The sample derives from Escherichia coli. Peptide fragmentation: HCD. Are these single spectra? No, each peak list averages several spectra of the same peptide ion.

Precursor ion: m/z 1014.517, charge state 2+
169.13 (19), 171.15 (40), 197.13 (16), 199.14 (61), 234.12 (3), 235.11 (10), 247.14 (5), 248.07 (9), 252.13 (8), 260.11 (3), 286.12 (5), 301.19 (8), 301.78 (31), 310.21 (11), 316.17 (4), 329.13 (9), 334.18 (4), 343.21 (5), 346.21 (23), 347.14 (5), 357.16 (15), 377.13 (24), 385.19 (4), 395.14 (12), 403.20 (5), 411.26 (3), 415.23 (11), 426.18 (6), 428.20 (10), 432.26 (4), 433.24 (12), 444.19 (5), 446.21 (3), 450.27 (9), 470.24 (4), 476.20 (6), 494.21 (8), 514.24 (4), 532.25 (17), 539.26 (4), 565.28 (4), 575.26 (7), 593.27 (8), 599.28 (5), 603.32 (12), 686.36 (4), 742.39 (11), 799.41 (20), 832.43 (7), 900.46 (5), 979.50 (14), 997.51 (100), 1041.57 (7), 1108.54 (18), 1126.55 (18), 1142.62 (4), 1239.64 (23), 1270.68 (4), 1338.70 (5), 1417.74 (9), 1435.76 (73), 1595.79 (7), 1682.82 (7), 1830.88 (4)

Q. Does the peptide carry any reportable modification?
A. Yes, specifically carbamidomethylation on C5.

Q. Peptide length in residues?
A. 18 amino acid residues.

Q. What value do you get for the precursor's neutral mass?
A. 2027.019 Da, i.e. (m/z − 1.00728) × 2.

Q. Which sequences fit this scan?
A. VVFSC(+57.02)PVLEPTGPLHTQF (secure, 99%)

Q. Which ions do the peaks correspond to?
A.
169.13 PV-CO internal
171.15 a2
197.13 PV internal
199.14 b2
235.11 FS internal
247.14 VF internal
248.07 SC(+57.02) internal
310.21 PVL internal
316.17 VFS-H2O internal
334.18 VFS internal
346.21 b3
357.16 C(+57.02)PV internal
377.13 FSC(+57.02)-H2O internal
395.14 FSC(+57.02) internal
415.23 b4-H2O
433.24 b4
444.19 SC(+57.02)PV internal
470.24 C(+57.02)PVL internal
494.21 VFSC(+57.02) internal
514.24 y4-H2O
532.25 y4
565.28 a5
575.26 b5-H2O
593.27 b5
603.32 PTGPLH internal
742.39 y6
799.41 y7
900.46 y8
979.50 y9-H2O
997.51 y9
1108.54 y10-H2O
1126.55 y10
1239.64 y11
1338.70 y12
1417.74 y13-H2O
1435.76 y13
1595.79 y14
1682.82 y15

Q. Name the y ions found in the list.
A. y4, y6, y7, y8, y9, y10, y11, y12, y13, y14 and y15.

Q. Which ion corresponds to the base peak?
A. Peak m/z 997.51 -> y9: the last 9 residues (PTGPLHTQF), charge 1+.

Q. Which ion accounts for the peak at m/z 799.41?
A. The ion y7 gives the peak at m/z 799.41; it corresponds to the last 7 residues (GPLHTQF), charge 1+.